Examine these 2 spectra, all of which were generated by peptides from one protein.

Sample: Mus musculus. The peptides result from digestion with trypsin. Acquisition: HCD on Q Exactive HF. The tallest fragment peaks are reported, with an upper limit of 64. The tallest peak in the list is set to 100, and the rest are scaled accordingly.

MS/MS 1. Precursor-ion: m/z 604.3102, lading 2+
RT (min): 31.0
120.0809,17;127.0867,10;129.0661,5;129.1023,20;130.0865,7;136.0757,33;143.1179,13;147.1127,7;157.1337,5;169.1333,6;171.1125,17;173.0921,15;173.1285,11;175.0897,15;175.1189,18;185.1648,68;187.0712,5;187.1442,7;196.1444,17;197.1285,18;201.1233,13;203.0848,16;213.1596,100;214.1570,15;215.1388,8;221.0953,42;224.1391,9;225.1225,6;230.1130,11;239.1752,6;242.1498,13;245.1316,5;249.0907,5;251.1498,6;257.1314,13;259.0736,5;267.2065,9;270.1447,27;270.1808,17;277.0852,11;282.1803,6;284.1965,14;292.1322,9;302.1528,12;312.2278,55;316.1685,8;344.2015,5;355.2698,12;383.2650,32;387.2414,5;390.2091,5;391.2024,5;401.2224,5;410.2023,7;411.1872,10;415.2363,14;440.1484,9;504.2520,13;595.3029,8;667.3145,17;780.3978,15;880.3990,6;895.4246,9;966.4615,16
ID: QLADLYNASGR (probable, 90%)
Identified fragments:
120.0809,17 "unknown";127.0867,10 "unknown";129.0661,5 "unknown";129.1023,20 "unknown";130.0865,7 "unknown";136.0757,33 "immonium Y";143.1179,13 "unknown";147.1127,7 "unknown";157.1337,5 "unknown";169.1333,6 "unknown";171.1125,17 "unknown";173.0921,15 "unknown";173.1285,11 "unknown";175.0897,15 "unknown";175.1189,18 "y1";185.1648,68 "unknown";187.0712,5 "unknown";187.1442,7 "unknown";196.1444,17 "unknown";197.1285,18 "unknown";201.1233,13 "unknown";203.0848,16 "unknown";213.1596,100 "unknown";214.1570,15 "a2";215.1388,8 "unknown";221.0953,42 "unknown";224.1391,9 "b2-H2O";225.1225,6 "b2-NH3";230.1130,11 "unknown";239.1752,6 "unknown";242.1498,13 "b2";245.1316,5 "unknown";249.0907,5 "unknown";251.1498,6 "unknown";257.1314,13 "unknown";259.0736,5 "unknown";267.2065,9 "unknown";270.1447,27 "unknown";270.1808,17 "unknown";277.0852,11 "unknown";282.1803,6 "unknown";284.1965,14 "unknown";292.1322,9 "unknown";302.1528,12 "unknown";312.2278,55 "unknown";316.1685,8 "unknown";344.2015,5 "unknown";355.2698,12 "unknown";383.2650,32 "unknown";387.2414,5 "unknown";390.2091,5 "y4";391.2024,5 "unknown";401.2224,5 "unknown";410.2023,7 "b4-H2O";411.1872,10 "b4-NH3";415.2363,14 "unknown";440.1484,9 "unknown";504.2520,13 "y5";595.3029,8 "parent-H2O^2";667.3145,17 "y6";780.3978,15 "y7";880.3990,6 "unknown";895.4246,9 "y8";966.4615,16 "y9"

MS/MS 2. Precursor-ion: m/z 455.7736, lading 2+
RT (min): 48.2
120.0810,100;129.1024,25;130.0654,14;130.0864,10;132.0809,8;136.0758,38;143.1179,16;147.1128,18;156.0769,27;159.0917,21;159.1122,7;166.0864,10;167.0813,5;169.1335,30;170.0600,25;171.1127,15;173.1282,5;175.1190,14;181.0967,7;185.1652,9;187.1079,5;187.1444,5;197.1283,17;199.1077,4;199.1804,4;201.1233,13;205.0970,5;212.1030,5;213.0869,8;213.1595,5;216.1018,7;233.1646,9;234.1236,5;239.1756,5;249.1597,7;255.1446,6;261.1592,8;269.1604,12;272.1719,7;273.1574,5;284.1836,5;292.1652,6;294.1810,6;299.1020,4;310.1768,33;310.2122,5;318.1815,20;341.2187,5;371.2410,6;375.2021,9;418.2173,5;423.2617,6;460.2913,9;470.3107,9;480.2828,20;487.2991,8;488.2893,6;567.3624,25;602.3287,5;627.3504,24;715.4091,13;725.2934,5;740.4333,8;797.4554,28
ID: LGLFGLYK (confident, 99%)
Identified fragments:
120.0810,100 "immonium F";129.1024,25 "y1-H2O";130.0654,14 "unknown";130.0864,10 "y1-NH3";132.0809,8 "unknown";136.0758,38 "immonium Y";143.1179,16 "a2";147.1128,18 "y1";156.0769,27 "unknown";159.0917,21 "unknown";159.1122,7 "unknown";166.0864,10 "unknown";167.0813,5 "unknown";169.1335,30 "unknown";170.0600,25 "unknown";171.1127,15 "b2";173.1282,5 "unknown";175.1190,14 "unknown";181.0967,7 "unknown";185.1652,9 "unknown";187.1079,5 "unknown";187.1444,5 "unknown";197.1283,17 "unknown";199.1077,4 "unknown";199.1804,4 "unknown";201.1233,13 "unknown";205.0970,5 "unknown";212.1030,5 "unknown";213.0869,8 "unknown";213.1595,5 "unknown";216.1018,7 "unknown";233.1646,9 "unknown";234.1236,5 "unknown";239.1756,5 "unknown";249.1597,7 "unknown";255.1446,6 "unknown";261.1592,8 "unknown";269.1604,12 "unknown";272.1719,7 "unknown";273.1574,5 "unknown";284.1836,5 "unknown";292.1652,6 "y2-H2O";294.1810,6 "unknown";299.1020,4 "unknown";310.1768,33 "y2";310.2122,5 "unknown";318.1815,20 "internal-GLF";341.2187,5 "unknown";371.2410,6 "unknown";375.2021,9 "internal-GLFG";418.2173,5 "unknown";423.2617,6 "y3";460.2913,9 "a5";470.3107,9 "unknown";480.2828,20 "y4";487.2991,8 "unknown";488.2893,6 "b5";567.3624,25 "unknown";602.3287,5 "unknown";627.3504,24 "y5";715.4091,13 "unknown";725.2934,5 "unknown";740.4333,8 "y6";797.4554,28 "y7"

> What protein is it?
Electrogenic aspartate/glutamate antiporter SLC25A12, mitochondrial (Slc25a12, Q8BH59).

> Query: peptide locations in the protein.
QLADLYNASGR (273-283), LGLFGLYK (475-482).

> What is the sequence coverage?
A total of 19 of 677 residues (3%).